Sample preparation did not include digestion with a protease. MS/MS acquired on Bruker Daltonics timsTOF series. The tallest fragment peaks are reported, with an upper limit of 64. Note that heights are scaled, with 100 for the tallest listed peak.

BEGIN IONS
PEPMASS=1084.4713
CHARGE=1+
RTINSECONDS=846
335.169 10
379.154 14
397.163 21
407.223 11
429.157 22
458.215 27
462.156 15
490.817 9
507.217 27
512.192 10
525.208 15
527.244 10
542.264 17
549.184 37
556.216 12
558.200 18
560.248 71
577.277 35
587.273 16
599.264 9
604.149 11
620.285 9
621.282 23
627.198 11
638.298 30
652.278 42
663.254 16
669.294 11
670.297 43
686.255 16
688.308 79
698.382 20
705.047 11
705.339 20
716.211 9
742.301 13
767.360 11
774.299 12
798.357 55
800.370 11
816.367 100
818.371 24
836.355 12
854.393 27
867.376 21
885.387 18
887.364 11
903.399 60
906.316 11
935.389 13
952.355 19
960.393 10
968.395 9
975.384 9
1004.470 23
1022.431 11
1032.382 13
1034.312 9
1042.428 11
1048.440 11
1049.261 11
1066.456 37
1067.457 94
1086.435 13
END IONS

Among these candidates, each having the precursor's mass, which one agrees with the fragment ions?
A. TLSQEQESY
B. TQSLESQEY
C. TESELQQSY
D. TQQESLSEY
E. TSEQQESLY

TESELQQSY, listed as C. How many b and y ions match? 2 for A, 1 for B, 8 for C, 1 for D and 2 for E.

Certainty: 99%
Ion assignments: 397.163 -> y3, 525.208 -> y4, 638.298 -> y5, 767.360 -> y6, 854.393 -> y7, 560.248 -> b5, 688.308 -> b6, 816.367 -> b7, 903.399 -> b8, 379.154 -> y3-H2O, 507.217 -> y4-H2O, 620.285 -> y5-H2O, 621.282 -> y5-NH3, 836.355 -> y7-H2O, 429.157 -> b4-H2O, 542.264 -> b5-H2O, 670.297 -> b6-H2O, 798.357 -> b7-H2O, 885.387 -> b8-H2O, 1066.456 -> precursor-H2O, 1067.457 -> precursor-NH3, 458.215 -> internal SELQ